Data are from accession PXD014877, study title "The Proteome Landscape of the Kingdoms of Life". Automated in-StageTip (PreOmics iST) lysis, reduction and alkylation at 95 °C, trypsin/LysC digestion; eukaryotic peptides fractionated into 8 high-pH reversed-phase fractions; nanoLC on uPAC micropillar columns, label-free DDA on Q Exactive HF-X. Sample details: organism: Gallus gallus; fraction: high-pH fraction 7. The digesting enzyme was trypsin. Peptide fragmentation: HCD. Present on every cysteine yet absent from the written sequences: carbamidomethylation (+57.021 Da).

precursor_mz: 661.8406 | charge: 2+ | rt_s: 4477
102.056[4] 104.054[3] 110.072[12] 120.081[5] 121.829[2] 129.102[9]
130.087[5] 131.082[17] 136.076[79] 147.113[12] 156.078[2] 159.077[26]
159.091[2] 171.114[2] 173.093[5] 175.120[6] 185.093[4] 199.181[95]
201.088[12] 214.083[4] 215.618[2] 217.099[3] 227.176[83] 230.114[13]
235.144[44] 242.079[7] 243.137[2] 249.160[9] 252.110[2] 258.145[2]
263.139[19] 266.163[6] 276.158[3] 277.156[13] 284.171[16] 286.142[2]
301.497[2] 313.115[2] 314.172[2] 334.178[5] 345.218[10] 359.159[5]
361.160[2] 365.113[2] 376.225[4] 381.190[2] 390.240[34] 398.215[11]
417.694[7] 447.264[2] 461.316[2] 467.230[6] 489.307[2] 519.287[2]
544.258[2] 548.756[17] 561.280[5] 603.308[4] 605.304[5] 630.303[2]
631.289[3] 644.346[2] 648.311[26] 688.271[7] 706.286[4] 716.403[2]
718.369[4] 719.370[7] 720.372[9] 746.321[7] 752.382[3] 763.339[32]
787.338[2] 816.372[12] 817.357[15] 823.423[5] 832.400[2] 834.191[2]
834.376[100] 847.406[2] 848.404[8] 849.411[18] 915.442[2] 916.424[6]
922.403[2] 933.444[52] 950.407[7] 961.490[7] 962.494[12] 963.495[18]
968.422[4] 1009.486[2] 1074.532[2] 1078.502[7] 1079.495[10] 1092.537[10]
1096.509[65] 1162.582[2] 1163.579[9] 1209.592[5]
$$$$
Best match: LLYVADSYNHK
ID confidence: 99%
Modifications: none; Error: -0.0 ppm; Intensity explained: 71%; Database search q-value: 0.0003; Precursor neutral mass: 1321.667 Da
Fragment matches: imm. H 110.07, y1-H2O 129.10, y1-NH3 130.09, imm. Y 136.08, y1 147.11, int(VA) 171.11, a2 199.18, b2 227.18, int(YV-CO) 235.14, int(LY-CO) 249.16, int(NH) 252.11, int(YV) 263.14, y2-H2O 266.16, int(LY) 277.16, y2 284.17, int(VAD) 286.14, int(YVA) 334.18, int(LYV) 376.23, y3-NH3 381.19, b3 390.24, y3 398.22, y7²⁺ 417.69, int(LYVA) 447.26, a4 461.32, y8²⁺ 467.23, b4 489.31, y4-NH3 544.26, y9²⁺ 548.76, y4 561.28, y10²⁺ 605.30, y5-H2O 630.30, y5-NH3 631.29, y5 648.31, y6 763.34, y7-H2O 816.37, y7 834.38, y8-H2O 915.44, y8-NH3 916.42, y8 933.44, y9-H2O 1078.50, y9 1096.51, y10 1209.59